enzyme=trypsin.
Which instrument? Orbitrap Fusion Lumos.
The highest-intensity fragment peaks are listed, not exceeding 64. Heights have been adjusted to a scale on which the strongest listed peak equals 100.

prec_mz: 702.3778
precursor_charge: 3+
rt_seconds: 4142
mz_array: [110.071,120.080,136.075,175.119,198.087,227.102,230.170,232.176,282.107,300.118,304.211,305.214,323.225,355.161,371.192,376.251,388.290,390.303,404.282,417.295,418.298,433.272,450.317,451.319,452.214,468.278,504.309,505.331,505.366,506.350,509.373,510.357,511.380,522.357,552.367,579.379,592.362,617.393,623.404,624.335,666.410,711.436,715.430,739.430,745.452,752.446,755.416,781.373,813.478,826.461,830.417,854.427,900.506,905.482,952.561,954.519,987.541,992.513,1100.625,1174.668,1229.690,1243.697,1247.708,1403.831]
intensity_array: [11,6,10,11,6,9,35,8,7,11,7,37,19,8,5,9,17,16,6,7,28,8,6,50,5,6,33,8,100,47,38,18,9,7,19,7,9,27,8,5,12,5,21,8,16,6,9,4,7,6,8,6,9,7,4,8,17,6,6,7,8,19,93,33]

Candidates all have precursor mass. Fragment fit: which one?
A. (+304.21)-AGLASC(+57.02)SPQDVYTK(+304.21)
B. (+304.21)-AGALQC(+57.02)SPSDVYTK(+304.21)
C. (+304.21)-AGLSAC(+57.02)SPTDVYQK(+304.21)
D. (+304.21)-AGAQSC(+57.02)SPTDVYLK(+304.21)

The answer is (+304.21)-AGALQC(+57.02)SPSDVYTK(+304.21), option B.

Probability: 0.99
Fragment annotation: 136.08 (imm. Y) | 282.11 (internal PSD-H2O) | 300.12 (internal PSD) | 305.21 (intact tag) | 376.25 (b1) | 433.27 (b2) | 451.32 (y1) | 504.31 (b3) | 552.37 (y2) | 617.39 (b4) | 715.43 (y3) | 745.45 (b5) | 905.48 (b6) | 992.51 (b7)